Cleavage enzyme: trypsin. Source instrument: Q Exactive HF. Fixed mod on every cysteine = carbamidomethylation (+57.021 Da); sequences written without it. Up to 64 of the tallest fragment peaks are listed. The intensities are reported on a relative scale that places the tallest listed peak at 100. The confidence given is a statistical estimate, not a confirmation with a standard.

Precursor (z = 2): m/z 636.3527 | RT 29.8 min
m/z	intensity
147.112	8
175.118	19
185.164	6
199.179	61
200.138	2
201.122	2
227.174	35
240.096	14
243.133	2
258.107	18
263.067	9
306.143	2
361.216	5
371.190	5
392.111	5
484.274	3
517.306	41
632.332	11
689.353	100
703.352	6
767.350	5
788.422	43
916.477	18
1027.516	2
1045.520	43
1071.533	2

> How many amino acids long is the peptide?
Length: 12 residues.

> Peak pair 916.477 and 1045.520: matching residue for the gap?
Observed difference: 129.043. Matching residue: glutamate (E). Residue mass: 129.043.

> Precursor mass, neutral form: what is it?
It comes to 1270.691 Da, via (m/z − 1.00728) × 2.

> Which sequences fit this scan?
1. IIEQVGN[Deamidated]GVSVR (very high)

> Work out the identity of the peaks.
y1: 175.118
a2: 199.179
b2: 227.174
int(EQ-H2O): 240.096
int(IE): 243.133
int(EQ): 258.107
y3: 361.216
int(IEQ): 371.190
b4: 484.274
y5: 517.306
y6: 632.332
y7: 689.353
y8: 788.422
y9: 916.477
y10-H2O: 1027.516
y10: 1045.520